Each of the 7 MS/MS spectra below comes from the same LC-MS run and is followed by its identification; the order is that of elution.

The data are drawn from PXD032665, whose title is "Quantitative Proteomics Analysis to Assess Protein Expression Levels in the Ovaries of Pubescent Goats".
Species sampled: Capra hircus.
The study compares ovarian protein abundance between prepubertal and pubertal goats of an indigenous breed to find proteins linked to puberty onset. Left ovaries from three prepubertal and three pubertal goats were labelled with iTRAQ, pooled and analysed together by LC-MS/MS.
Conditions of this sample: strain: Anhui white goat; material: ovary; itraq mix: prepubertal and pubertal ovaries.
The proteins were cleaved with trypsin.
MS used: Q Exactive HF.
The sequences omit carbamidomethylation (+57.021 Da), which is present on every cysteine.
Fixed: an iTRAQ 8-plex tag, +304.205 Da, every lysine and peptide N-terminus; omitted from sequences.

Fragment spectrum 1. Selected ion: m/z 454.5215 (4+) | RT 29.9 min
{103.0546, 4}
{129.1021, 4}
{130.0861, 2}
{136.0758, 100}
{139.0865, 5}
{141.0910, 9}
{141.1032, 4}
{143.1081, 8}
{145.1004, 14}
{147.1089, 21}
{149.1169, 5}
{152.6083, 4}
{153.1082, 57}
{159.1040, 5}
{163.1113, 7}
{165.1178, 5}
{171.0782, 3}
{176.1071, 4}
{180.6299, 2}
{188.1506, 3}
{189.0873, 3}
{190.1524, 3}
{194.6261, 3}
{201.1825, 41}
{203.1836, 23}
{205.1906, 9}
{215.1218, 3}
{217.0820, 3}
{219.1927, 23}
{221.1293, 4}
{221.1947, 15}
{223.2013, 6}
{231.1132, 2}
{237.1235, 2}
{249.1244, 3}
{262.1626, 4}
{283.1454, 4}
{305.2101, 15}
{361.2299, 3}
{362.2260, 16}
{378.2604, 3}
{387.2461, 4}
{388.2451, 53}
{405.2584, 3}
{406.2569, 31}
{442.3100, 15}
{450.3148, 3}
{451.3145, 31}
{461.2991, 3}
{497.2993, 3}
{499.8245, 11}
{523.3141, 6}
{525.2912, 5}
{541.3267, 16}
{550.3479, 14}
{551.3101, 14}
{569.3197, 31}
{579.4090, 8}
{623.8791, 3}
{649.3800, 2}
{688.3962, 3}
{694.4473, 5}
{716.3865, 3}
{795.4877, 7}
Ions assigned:
m/z 451.3145: y1 +K
m/z 442.3100: y2^2+ +K
m/z 499.8245: y3^2+ +D
m/z 550.3479: y4^2+ +T
m/z 623.8791: y5^2+ +F
m/z 406.2569: b1 +T
m/z 569.3197: b2 +Y
m/z 716.3865: b3 +F
m/z 551.3101: b2-18
m/z 378.2604: a1
m/z 541.3267: a2
m/z 688.3962: a3
m/z 649.3800: internal-TDK
m/z 136.0758: imm Y
m/z 305.2101: tag ion
Candidates:
#1 TYFTDKK (99%)
Error: -7.5 ppm
Precursor neutral mass: 1814.057 Da
Stretches of unproven order: none

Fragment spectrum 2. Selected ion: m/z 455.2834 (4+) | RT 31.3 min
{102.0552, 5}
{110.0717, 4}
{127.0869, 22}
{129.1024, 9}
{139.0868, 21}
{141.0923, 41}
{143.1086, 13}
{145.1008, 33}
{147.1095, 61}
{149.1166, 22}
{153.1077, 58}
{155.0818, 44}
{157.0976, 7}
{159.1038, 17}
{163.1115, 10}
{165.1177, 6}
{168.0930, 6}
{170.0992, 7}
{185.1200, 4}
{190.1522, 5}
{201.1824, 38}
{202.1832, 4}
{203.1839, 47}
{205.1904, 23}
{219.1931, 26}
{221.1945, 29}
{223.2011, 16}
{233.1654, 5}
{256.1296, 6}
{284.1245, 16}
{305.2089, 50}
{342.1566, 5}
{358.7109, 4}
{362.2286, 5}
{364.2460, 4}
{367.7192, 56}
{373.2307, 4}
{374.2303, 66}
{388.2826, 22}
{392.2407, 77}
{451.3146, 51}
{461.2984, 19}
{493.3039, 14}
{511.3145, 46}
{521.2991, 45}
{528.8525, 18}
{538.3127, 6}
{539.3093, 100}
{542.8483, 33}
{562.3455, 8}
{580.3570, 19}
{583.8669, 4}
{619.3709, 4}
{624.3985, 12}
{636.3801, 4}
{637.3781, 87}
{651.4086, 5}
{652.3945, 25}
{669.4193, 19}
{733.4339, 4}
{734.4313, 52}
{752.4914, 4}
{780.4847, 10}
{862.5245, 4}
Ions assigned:
m/z 451.3146: y1 +K
m/z 580.3570: y2 +E
m/z 637.3781: y3 +G
m/z 734.4313: y4 +P
m/z 367.7192: y4^2+
m/z 583.8669: y5^2+ +K
m/z 392.2407: b1 +S
m/z 539.3093: b2 +F
m/z 652.3945: b3 +L
m/z 542.8483: b4^2+ +K
m/z 562.3455: y2-18
m/z 619.3709: y3-18
m/z 358.7109: y4-18^2+
m/z 521.2991: b2-18
m/z 364.2460: a1
m/z 511.3145: a2
m/z 624.3985: a3
m/z 127.0869: internal-PG-28
m/z 155.0818: internal-PG
m/z 284.1245: internal-PGE
m/z 102.0552: imm E
m/z 305.2089: tag ion
Candidates:
#1 SFLKPGEK (99%)
Error: -7.4 ppm
Protein match: Paraspeckle component 1 (PSPC1, A0A452EWV1)
Precursor neutral mass: 1817.104 Da
Stretches of unproven order: none

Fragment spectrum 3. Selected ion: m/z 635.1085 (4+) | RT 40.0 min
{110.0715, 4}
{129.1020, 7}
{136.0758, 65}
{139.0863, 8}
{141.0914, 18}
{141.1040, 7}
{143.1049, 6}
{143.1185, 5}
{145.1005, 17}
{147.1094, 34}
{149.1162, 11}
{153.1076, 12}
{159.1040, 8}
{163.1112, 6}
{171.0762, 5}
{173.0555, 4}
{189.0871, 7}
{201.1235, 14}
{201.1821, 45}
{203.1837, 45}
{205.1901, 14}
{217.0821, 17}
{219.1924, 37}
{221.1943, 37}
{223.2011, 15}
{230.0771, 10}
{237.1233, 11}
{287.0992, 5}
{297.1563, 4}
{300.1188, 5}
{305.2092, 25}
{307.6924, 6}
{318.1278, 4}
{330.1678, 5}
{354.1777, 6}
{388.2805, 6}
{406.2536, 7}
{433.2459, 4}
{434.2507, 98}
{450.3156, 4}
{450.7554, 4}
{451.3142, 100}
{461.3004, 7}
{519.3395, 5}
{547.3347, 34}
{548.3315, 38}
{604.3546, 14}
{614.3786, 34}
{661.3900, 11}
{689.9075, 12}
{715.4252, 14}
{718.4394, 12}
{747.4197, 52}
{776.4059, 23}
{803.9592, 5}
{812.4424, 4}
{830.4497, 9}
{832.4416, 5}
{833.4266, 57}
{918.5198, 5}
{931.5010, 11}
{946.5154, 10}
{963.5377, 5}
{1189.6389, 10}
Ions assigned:
m/z 451.3142: y1 +K
m/z 614.3786: y2 +Y
m/z 307.6924: y2^2+
m/z 715.4252: y3 +T
m/z 830.4497: y4 +D
m/z 931.5010: y5 +T
m/z 434.2507: b1 +E
m/z 547.3347: b2 +I
m/z 604.3546: b3 +G
m/z 776.4059: b5 +GD
m/z 833.4266: b6 +G
m/z 946.5154: b7 +I
m/z 689.9075: b8^2+ +K
m/z 747.4197: b9^2+ +D
m/z 803.9592: b10^2+ +I
m/z 812.4424: y4-18
m/z 406.2536: a1
m/z 519.3395: a2
m/z 918.5198: a7
m/z 173.0555: internal-GD
m/z 189.0871: internal-TD-28
m/z 217.0821: internal-TD
m/z 230.0771: internal-GGD
m/z 287.0992: internal-GGDG
m/z 300.1188: internal-TDT-18
m/z 318.1278: internal-TDT
m/z 548.3315: internal-KD
m/z 718.4394: internal-DGIK
m/z 136.0758: imm Y
m/z 305.2092: tag ion
Candidates:
#1 EIGGDGIKDITDTYK (99%)
Error: -4.1 ppm
Precursor neutral mass: 2536.405 Da
Stretches of unproven order: G4-D5

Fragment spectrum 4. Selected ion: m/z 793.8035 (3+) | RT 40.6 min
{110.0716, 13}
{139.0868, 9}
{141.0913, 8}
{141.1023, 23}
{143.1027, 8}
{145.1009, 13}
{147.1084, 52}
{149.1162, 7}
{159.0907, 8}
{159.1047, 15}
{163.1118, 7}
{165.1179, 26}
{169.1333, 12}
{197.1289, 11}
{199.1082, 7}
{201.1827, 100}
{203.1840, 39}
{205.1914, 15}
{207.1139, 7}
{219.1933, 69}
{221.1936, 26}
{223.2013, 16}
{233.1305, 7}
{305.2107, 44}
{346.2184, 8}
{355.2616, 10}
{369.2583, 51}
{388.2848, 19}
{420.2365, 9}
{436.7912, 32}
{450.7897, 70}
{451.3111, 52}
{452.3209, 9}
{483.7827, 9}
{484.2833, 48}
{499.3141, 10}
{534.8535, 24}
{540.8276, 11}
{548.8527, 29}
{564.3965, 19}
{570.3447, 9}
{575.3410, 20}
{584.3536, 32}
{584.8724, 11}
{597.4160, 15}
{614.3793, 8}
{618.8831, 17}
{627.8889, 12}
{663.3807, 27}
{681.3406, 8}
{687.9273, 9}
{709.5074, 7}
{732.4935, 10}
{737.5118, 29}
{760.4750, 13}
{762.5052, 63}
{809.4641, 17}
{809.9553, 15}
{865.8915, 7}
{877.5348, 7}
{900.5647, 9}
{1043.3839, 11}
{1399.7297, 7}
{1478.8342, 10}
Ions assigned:
m/z 451.3111: y1 +K
m/z 564.3965: y2 +L
m/z 762.5052: y4 +PT
m/z 877.5348: y5 +D
m/z 737.5118: b1 +K
m/z 369.2583: b1^2+
m/z 900.5647: b2 +Y
m/z 450.7897: b2^2+
m/z 499.3141: b3^2+ +P
m/z 548.8527: b4^2+ +V
m/z 627.8889: b6^2+ +AS
m/z 809.4641: b9^2+ +FTD
m/z 618.8831: b6-18^2+
m/z 709.5074: a1
m/z 305.2107: tag ion
Candidates:
#1 KYPVASFTDPTLK (99%)
Error: -3.8 ppm
Precursor neutral mass: 2378.389 Da
Stretches of unproven order: A5-S6, F7-T8, P10-T11

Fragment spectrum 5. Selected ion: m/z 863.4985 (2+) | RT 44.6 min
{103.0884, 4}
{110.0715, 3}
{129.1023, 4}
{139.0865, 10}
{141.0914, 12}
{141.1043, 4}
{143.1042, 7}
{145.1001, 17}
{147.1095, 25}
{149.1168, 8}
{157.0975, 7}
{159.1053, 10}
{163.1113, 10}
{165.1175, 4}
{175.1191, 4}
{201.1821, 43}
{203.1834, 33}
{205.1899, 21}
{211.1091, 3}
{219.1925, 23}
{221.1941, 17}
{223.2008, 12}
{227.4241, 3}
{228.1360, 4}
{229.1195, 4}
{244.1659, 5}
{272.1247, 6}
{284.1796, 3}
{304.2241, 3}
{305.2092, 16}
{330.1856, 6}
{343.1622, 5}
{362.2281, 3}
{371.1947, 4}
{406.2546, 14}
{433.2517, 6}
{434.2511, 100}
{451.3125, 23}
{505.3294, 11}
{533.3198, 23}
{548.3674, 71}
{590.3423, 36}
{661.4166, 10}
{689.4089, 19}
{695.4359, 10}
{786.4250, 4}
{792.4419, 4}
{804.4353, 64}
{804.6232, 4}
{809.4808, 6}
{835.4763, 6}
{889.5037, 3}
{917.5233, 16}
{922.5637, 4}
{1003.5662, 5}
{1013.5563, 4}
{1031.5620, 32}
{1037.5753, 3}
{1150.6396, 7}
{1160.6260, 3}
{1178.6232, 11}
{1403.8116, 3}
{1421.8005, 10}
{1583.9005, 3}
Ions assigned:
m/z 451.3125: y1 +K
m/z 548.3674: y2 +P
m/z 695.4359: y3 +F
m/z 809.4808: y4 +N
m/z 922.5637: y5 +I
m/z 1037.5753: y6 +D
m/z 434.2511: b1 +E
m/z 533.3198: b2 +V
m/z 590.3423: b3 +G
m/z 689.4089: b4 +V
m/z 804.4353: b5 +D
m/z 917.5233: b6 +I
m/z 1031.5620: b7 +N
m/z 1178.6232: b8 +F
m/z 792.4419: y4-17
m/z 786.4250: b5-18
m/z 1013.5563: b7-18
m/z 1160.6260: b8-18
m/z 406.2546: a1
m/z 505.3294: a2
m/z 661.4166: a4
m/z 1003.5662: a7
m/z 1150.6396: a8
m/z 129.1023: internal-VG-28
m/z 157.0975: internal-VG
m/z 272.1247: internal-GVD
m/z 305.2092: tag ion
Candidates:
#1 EVGVDINFPK (99%)
Error: -5.7 ppm
Protein match: AHNAK nucleoprotein (AHNAK, A0A452EQJ4)
Precursor neutral mass: 1724.982 Da
Stretches of unproven order: none

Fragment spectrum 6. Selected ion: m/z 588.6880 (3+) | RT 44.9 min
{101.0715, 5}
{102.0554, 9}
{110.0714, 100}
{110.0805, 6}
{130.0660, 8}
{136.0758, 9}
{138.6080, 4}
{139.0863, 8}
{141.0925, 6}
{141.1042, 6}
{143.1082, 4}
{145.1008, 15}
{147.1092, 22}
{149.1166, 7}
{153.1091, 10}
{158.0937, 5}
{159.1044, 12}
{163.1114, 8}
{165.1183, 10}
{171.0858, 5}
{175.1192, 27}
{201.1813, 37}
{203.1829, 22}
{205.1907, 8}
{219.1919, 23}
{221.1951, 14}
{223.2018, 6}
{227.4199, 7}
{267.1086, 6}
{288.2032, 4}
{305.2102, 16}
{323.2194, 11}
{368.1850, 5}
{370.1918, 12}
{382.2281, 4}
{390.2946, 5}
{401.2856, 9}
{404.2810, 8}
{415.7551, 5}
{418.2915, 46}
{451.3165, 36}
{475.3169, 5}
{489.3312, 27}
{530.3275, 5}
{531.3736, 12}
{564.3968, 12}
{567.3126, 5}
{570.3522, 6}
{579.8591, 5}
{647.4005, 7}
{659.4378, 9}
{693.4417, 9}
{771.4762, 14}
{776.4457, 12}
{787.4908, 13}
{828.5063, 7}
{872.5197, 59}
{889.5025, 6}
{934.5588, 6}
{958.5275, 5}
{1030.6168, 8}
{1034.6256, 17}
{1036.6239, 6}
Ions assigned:
m/z 451.3165: y1 +K
m/z 564.3968: y2 +L
m/z 693.4417: y3 +E
m/z 415.7551: y4^2+ +H
m/z 418.2915: b1 +L
m/z 531.3736: b2 +L
m/z 659.4378: b3 +Q
m/z 787.4908: b5 +AG
m/z 934.5588: b6 +F
m/z 390.2946: a1
m/z 101.0715: imm Q
m/z 102.0554: imm E
m/z 110.0714: imm H
m/z 305.2102: tag ion
Candidates:
#1 LLQAGFHELK (99%)
Error: -7.6 ppm
Precursor neutral mass: 1763.042 Da
Stretches of unproven order: A4-G5

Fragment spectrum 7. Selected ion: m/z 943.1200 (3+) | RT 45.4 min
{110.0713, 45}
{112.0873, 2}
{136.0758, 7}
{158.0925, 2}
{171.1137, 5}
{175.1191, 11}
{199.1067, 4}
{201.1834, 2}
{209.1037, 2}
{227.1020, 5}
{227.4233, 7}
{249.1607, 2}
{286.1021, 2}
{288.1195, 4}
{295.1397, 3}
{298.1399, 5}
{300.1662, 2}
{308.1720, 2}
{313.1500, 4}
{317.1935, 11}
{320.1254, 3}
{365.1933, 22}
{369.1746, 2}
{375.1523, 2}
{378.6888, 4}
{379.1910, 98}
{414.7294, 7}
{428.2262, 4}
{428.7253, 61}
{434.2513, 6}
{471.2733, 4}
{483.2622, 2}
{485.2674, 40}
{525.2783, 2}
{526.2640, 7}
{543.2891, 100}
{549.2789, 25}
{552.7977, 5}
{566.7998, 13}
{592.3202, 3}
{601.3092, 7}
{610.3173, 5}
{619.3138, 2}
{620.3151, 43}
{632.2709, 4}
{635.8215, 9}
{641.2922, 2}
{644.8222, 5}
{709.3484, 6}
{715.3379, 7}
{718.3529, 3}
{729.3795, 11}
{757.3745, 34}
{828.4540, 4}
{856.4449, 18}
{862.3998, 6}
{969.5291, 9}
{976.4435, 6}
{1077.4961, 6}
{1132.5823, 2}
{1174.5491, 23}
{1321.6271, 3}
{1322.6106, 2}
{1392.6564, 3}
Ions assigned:
m/z 175.1191: y1 +R
m/z 317.1935: y3 +AA
m/z 543.2891: y5 +PE
m/z 715.3379: y7 +GD
m/z 862.3998: y8 +F
m/z 976.4435: y9 +N
m/z 1077.4961: y10 +T
m/z 1174.5491: y11 +P
m/z 1321.6271: y12 +F
m/z 1392.6564: y13 +A
m/z 434.2513: b1 +E
m/z 549.2789: b2 +D
m/z 620.3151: b3 +A
m/z 757.3745: b4 +H
m/z 379.1910: b4^2+
m/z 856.4449: b5 +V
m/z 428.7253: b5^2+
m/z 969.5291: b6 +L
m/z 485.2674: b6^2+
m/z 1132.5823: b7 +Y
m/z 566.7998: b7^2+
m/z 610.3173: b8^2+ +S
m/z 718.3529: b10^2+ +SE
m/z 158.0925: y1-17
m/z 300.1662: y3-17
m/z 428.2262: y4-18
m/z 525.2783: y5-18
m/z 526.2640: y5-17
m/z 641.2922: y6-17
m/z 601.3092: b8-18^2+
m/z 644.8222: b9-18^2+
m/z 709.3484: b10-18^2+
m/z 592.3202: a3
m/z 729.3795: a4
m/z 828.4540: a5
m/z 171.1137: internal-PT-28
m/z 199.1067: internal-PT
m/z 209.1037: internal-AH
m/z 227.1020: internal-PE
m/z 288.1195: internal-SEA
m/z 295.1397: internal-PTN-18
m/z 298.1399: internal-PEA
m/z 308.1720: internal-AHV
m/z 313.1500: internal-PTN
m/z 320.1254: internal-FGD
m/z 369.1746: internal-PEAA
m/z 375.1523: internal-SSEA
m/z 632.2709: internal-PTNFGD
m/z 110.0713: imm H
m/z 112.0873: imm R-17
m/z 136.0758: imm Y
Candidates:
#1 EDAHVLYSSEAFPTNFGDPEAAR (99%)
Error: -0.8 ppm
Protein match: Serpin domain-containing protein (LOC102175387, A0A452F854)
Precursor neutral mass: 2826.338 Da
Stretches of unproven order: S9-E10, G17-D18, P19-E20